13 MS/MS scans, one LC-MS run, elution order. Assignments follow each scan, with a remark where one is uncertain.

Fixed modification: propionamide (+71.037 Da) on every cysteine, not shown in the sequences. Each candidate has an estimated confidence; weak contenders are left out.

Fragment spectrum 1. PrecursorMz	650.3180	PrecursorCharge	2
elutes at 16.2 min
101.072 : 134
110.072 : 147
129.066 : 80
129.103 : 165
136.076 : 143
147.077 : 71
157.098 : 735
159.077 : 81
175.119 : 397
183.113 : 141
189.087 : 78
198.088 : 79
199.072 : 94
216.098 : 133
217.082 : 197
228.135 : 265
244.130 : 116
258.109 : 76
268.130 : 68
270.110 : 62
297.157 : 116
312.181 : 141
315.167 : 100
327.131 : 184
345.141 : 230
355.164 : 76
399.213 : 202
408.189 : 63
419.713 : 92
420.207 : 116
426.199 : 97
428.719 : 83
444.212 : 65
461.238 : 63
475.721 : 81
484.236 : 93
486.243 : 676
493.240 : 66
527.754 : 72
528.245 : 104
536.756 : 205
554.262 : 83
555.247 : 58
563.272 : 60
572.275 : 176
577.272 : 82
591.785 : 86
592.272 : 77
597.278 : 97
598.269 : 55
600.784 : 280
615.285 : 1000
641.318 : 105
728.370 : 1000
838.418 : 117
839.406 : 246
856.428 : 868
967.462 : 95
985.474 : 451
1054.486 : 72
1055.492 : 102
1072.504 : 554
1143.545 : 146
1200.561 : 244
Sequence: not identified

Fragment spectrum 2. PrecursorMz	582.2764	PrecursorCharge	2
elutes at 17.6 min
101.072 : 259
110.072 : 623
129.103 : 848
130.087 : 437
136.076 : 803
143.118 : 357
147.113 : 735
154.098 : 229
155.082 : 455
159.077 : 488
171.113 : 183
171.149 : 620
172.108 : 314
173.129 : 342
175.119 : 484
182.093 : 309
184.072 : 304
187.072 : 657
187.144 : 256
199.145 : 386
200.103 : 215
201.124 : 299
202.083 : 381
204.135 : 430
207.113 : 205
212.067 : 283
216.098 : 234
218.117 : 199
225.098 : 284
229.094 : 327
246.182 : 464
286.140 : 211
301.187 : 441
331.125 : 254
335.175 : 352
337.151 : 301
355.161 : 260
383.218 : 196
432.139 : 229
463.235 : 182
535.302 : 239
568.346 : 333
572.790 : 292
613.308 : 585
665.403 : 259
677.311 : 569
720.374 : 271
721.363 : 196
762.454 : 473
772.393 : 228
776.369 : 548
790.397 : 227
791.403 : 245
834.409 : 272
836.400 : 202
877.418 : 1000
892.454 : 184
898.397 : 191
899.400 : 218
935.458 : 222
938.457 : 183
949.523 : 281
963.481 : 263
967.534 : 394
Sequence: NNTNGSLQMGK - very likely, 95%
Marked peaks:
129.103,y1-18
147.113,y1
130.087,y1-17
204.135,y2
335.175,y3
229.094,b2
212.067,b2-17
834.409,y8
720.374,y7
101.072,imm(Q)
935.458,y9
463.235,y4

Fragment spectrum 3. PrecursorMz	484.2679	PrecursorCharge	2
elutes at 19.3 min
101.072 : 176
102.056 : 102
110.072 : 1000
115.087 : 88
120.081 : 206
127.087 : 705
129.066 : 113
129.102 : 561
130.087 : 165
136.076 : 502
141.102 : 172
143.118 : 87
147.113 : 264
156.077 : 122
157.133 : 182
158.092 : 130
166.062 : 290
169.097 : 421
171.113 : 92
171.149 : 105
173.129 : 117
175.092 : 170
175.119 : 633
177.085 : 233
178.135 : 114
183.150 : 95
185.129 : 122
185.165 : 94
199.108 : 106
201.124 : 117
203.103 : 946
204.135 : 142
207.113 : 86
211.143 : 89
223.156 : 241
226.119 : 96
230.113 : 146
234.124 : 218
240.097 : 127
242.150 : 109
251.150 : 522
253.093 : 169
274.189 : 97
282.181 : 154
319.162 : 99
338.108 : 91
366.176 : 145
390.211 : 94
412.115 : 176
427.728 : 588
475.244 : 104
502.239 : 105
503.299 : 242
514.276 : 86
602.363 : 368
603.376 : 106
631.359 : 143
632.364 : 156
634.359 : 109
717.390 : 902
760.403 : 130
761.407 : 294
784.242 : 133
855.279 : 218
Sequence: LHDVLTNR - very likely, 90%
Marked peaks:
110.072,imm(H)
717.390,y6
175.119,y1
427.728,y7^2
251.150,b2
602.363,y5
503.299,y4
223.156,a2
366.176,b3
158.092,y1-17
390.211,y3

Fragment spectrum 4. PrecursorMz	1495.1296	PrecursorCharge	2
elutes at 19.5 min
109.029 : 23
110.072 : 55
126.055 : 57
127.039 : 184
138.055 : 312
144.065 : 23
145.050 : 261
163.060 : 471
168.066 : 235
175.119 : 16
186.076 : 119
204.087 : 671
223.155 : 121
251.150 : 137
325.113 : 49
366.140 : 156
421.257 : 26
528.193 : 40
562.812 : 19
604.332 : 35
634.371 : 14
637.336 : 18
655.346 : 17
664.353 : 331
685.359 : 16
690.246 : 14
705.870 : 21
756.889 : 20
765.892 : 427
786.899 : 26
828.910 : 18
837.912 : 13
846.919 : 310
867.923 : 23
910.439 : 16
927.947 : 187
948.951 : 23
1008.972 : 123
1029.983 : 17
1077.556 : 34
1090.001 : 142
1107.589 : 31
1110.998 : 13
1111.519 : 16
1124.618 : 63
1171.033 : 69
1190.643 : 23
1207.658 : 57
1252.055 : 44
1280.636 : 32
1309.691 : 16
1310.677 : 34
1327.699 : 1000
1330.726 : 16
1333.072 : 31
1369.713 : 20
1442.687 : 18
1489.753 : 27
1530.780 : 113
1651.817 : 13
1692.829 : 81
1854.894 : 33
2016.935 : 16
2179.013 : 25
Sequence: no peptide assigned

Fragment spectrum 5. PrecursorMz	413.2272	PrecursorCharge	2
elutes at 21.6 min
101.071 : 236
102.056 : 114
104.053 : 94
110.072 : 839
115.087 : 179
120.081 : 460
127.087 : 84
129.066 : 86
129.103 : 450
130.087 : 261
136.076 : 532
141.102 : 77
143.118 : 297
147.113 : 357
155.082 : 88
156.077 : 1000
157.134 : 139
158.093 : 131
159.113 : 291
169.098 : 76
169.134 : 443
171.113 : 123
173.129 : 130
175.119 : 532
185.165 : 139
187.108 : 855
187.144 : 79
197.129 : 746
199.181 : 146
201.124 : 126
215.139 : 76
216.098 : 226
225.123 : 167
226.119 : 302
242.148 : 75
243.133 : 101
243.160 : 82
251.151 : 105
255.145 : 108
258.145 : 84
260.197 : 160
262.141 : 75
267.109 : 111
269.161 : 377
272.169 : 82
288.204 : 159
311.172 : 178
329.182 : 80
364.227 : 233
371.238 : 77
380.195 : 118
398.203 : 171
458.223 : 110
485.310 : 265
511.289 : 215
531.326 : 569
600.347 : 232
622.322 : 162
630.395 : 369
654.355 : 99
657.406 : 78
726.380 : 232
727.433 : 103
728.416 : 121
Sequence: unknown

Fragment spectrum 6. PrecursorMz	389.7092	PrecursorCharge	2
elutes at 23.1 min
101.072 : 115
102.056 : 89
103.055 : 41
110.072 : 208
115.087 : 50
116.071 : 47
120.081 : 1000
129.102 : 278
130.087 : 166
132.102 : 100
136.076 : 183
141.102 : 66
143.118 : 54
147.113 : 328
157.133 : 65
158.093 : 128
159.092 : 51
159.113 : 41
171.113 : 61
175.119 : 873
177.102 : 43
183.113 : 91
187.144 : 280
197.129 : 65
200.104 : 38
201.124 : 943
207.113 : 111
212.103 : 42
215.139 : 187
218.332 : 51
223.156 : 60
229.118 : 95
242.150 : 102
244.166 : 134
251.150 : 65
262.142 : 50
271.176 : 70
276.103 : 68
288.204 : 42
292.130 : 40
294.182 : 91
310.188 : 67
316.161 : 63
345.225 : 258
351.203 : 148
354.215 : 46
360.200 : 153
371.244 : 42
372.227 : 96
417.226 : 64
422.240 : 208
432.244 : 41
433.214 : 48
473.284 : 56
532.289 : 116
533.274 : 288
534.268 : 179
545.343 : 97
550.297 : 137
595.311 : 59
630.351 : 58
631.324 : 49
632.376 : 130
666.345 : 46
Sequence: DLQAGFK - very likely, 85%
Marked peaks:
120.081,imm(F)
201.124,a2
147.113,y1
533.274,y5-17
129.102,y1-18
422.240,y4
130.087,y1-17
351.203,y3
550.297,y5
101.072,imm(Q)
229.118,b2
294.182,y2

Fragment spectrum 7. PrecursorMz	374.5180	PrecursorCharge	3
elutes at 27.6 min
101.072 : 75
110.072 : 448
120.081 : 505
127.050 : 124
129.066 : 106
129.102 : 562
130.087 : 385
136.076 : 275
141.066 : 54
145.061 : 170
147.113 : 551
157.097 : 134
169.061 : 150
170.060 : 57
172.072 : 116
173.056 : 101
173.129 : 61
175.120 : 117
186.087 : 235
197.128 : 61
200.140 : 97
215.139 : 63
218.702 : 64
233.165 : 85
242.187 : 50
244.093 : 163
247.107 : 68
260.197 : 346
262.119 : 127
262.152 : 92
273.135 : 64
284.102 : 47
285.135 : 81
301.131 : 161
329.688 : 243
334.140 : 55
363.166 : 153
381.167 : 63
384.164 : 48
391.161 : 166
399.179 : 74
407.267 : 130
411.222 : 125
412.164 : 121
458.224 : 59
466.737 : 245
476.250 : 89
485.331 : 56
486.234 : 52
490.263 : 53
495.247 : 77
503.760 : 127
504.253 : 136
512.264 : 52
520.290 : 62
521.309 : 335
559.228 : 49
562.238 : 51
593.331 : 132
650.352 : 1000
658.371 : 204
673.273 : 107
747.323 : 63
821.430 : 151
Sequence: unidentified

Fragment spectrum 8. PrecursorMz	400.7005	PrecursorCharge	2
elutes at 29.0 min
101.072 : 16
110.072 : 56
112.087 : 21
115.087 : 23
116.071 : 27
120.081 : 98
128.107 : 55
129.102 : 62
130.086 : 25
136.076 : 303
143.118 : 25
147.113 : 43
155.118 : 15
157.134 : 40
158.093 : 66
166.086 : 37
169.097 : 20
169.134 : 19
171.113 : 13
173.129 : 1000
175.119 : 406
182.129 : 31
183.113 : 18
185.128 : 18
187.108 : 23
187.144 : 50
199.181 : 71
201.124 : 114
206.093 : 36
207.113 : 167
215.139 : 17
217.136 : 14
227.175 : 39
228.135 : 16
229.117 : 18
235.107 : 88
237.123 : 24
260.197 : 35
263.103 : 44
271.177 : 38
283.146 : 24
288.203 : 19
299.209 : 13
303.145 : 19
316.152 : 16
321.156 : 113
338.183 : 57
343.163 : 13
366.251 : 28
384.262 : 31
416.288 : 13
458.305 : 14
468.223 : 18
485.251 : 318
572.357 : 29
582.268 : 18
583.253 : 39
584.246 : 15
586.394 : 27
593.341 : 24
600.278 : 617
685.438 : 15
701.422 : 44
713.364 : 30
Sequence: no confident match

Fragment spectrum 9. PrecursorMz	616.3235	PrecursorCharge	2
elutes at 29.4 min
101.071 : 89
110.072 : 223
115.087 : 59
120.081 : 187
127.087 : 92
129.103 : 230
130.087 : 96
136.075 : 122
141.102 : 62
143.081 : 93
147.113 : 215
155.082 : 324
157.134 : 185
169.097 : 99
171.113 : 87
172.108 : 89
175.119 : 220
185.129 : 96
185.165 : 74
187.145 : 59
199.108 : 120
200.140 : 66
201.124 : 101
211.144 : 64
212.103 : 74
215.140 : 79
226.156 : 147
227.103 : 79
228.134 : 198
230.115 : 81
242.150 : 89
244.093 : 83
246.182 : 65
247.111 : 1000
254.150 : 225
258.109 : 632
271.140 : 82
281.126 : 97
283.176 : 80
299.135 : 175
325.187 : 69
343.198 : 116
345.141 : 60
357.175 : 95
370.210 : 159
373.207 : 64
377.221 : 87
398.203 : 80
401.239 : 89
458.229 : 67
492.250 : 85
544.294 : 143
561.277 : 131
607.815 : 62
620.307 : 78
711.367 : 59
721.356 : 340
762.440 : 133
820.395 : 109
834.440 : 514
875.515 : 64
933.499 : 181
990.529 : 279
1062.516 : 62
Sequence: unidentified

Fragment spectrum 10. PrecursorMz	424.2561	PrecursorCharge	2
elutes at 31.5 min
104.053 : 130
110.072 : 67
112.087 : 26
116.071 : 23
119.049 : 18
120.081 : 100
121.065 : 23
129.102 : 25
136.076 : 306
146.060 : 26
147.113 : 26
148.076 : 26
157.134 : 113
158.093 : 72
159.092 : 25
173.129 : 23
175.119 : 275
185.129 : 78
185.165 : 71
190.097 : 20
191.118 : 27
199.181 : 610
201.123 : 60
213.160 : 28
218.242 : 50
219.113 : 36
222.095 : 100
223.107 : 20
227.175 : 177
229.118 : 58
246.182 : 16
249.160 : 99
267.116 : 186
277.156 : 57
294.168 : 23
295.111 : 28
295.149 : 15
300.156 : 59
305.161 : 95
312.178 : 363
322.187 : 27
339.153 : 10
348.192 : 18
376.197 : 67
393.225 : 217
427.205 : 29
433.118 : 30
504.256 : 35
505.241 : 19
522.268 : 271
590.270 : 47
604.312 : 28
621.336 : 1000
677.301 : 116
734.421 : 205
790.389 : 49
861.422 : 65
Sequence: IIVEAFR - very likely, 95%
Marked peaks:
621.336,y5
199.181,a2
175.119,y1
522.268,y4
393.225,y3
734.421,y6
227.175,b2
120.081,imm(F)
305.161,y2-17
158.093,y1-17
185.165,int IV-28
376.197,y3-17
201.123,int VE-28
300.156,int VEA
229.118,int VE
219.113,int AF
504.256,y4-18
604.312,y5-17
213.160,int IV
191.118,int AF-28
322.187,y2
112.087,imm(R-17)
505.241,y4-17

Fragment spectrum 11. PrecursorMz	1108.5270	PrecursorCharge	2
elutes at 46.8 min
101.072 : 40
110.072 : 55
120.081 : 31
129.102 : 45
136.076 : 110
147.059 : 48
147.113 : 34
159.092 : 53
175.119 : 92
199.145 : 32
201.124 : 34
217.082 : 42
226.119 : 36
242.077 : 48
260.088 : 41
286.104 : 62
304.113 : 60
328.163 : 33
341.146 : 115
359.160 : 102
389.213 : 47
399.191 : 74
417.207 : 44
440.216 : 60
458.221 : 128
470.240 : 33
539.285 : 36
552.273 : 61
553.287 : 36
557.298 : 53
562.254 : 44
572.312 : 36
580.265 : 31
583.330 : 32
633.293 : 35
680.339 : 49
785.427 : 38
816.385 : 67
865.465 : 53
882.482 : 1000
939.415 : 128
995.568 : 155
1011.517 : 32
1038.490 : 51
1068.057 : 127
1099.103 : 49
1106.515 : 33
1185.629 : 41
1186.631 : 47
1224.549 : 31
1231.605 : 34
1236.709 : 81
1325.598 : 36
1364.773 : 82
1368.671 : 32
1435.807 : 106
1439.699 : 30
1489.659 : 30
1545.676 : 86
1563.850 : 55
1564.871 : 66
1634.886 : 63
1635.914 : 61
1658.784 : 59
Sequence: no reliable match
A peptide near this m/z would explain some peaks: SESLYAQAQQLIPGGVNSPVR, charge 2, m/z 1107.59; its peaks: y1 175.119, b2 217.082, b3 304.113, y5 572.312, b5 580.265, y8 785.427, y9 882.482, y10 995.568, b10 1106.515, y12 1236.709, y13 1364.773, y14 1435.807, y16 1634.886

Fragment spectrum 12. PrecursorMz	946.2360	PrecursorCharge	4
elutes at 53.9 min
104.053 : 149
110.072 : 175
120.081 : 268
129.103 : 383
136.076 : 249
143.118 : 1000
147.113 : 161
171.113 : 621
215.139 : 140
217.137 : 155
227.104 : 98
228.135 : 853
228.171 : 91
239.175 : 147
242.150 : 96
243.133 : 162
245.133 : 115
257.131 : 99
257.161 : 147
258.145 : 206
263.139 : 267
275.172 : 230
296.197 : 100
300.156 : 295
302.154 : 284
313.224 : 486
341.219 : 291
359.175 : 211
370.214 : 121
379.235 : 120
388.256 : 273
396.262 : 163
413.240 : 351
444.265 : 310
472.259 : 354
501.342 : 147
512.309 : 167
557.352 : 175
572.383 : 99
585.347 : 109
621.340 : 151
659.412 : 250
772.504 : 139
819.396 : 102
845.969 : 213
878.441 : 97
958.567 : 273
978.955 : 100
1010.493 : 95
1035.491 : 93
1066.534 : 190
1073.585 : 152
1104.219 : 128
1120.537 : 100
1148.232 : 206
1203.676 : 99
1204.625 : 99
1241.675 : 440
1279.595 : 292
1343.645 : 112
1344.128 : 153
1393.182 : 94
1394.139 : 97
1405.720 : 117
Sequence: GLGLMIGIEIVKPNEAQDHMGCYPADGELSALLQK - near certain, 99%
Marked peaks:
143.118,a2
228.135,b3
171.113,b2
313.224,a4
1241.675,y12
129.103,y1-18
472.259,b5
413.240,int IGIE
444.265,a5
300.156,int GIE
1279.595,y23^2
341.219,b4
302.154,int GLM
958.567,y9
388.256,y3
659.412,y6
136.076,imm(Y)
275.172,y2
258.145,y2-17
1066.534,y29^3
110.072,imm(H)
557.352,a6
243.133,int IE
147.113,y1
217.137,int LM-28
1073.585,y10
621.340,y12^2
104.053,imm(M)
257.161,y2-18
501.342,y4
215.139,int IE-28
772.504,y7
1104.219,y30^3
245.133,int LM
1343.645,y24^2
585.347,b6
1204.625,y33^3
572.383,y5
242.150,int LQ
1393.182,y25^2
228.171,int VK

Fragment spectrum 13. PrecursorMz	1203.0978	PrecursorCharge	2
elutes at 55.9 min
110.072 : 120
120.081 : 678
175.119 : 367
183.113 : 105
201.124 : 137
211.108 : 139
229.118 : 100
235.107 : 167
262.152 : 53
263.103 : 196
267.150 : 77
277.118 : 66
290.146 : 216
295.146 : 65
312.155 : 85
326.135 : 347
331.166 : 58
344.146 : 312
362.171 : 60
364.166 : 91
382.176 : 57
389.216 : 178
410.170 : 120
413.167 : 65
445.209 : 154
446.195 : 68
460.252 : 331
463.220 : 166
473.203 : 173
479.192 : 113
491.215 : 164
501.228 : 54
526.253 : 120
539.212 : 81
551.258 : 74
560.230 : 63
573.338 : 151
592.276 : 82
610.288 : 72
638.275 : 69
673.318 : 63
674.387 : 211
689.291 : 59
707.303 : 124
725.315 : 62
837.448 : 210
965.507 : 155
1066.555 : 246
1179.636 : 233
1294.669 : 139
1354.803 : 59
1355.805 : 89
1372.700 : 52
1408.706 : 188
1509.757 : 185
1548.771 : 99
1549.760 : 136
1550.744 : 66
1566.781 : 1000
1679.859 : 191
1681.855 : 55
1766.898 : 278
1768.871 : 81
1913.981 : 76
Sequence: unknown

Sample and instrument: Protease: trypsin. The instrument was Q Exactive.